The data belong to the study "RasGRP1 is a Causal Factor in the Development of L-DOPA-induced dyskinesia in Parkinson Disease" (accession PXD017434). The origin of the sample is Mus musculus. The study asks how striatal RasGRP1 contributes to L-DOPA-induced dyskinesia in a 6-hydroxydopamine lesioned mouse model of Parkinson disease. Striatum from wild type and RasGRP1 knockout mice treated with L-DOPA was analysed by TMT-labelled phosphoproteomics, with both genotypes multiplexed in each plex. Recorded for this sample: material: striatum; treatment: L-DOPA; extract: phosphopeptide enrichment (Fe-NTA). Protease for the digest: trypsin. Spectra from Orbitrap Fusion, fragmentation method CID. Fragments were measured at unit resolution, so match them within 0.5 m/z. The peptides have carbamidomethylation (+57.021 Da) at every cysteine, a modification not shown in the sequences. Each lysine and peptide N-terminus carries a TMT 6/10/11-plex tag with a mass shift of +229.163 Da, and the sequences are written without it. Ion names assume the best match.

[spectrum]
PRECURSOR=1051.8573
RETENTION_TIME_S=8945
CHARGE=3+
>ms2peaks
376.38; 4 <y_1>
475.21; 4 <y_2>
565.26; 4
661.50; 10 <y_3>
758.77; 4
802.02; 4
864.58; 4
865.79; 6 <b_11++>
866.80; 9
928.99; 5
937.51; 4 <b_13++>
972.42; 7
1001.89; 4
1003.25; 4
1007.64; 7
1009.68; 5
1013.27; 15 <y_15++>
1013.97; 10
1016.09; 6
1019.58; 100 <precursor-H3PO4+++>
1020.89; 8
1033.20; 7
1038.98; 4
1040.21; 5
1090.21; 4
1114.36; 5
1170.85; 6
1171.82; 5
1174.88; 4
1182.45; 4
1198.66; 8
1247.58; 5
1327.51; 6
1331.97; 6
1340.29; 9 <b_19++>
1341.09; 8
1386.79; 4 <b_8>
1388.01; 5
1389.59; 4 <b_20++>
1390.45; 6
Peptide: KVAELEEEQSQGSSSYS(ph)DWVK, 30% / KVAELEEEQSQGSS(ph)SYSDWVK, 25% / KVAELEEEQSQGSSS(ph)YSDWVK, 20% / KVAELEEEQSQGS(ph)SSYSDWVK, 5%
Measured neutral mass: 3152.550 Da